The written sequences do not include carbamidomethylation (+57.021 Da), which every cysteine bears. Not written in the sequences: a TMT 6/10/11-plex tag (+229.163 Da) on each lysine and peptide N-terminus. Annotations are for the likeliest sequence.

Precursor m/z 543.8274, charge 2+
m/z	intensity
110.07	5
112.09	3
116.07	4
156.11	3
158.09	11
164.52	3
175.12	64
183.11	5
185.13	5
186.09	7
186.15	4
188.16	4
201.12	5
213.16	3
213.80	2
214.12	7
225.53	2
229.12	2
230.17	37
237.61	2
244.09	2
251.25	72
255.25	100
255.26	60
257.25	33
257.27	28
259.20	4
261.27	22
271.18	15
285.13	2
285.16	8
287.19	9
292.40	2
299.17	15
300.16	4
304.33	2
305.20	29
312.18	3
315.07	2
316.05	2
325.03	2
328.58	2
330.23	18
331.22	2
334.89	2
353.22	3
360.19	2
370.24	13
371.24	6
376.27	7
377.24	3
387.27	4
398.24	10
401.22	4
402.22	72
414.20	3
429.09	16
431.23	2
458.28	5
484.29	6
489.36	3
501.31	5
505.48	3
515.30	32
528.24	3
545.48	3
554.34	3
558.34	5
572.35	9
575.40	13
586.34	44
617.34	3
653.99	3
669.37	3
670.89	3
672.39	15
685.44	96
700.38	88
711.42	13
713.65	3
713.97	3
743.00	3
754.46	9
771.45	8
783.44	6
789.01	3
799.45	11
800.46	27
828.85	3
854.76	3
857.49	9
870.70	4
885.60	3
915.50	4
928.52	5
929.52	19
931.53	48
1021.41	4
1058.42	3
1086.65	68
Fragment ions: y1 +R 175.12 | y3 +VI 387.27 | y4 +N 501.31 | y5 +A 572.35 | y6 +L 685.44 | y7 +N[Deamidated] 800.46 | b1 +G 287.19 | b2 +N[Deamidated] 402.22 | b3 +L 515.30 | b4 +A 586.34 | b5 +N 700.38 | b6 +V 799.45 | y1-NH3 158.09 | y2-NH3 271.18 | y3-NH3 370.24 | y4-NH3 484.29 | y7-NH3 783.44 | a1 259.20 | a4 558.34 | a5 672.39 | a6 771.45 | precursor 1086.65 | int(ANV) 285.16 | int(LAN) 299.17 | int(N[Deamidated]LA) 300.16 | int(LANV) 398.24 | int(N[Deamidated]LAN) 414.20 | imm R-NH3 112.09 | intact tag 230.17
Candidate peptides:
1) GN[Deamidated]LANVIR | 0.99
Calculated mass: 1085.6396 Da | Share of listed intensity explained: 51% | Bonds covered: 7 of 7 | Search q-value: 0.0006 | Residues whose order the peaks leave open: none

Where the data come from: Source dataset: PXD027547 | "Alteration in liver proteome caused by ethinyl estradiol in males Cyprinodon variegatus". Biological source: Cyprinodon variegatus. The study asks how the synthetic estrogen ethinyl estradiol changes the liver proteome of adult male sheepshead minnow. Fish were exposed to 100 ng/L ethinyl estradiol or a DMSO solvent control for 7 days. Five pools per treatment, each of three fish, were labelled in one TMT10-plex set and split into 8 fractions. Sample conditions: run type: fraction series; material: liver; sex: male; TMT mix: 5 ethinyl estradiol 100 ng/L pools and 5 solvent control (DMSO) pools; time: 7 days exposure. Cleaved with trypsin. Mass spectrometer: LTQ Orbitrap Elite.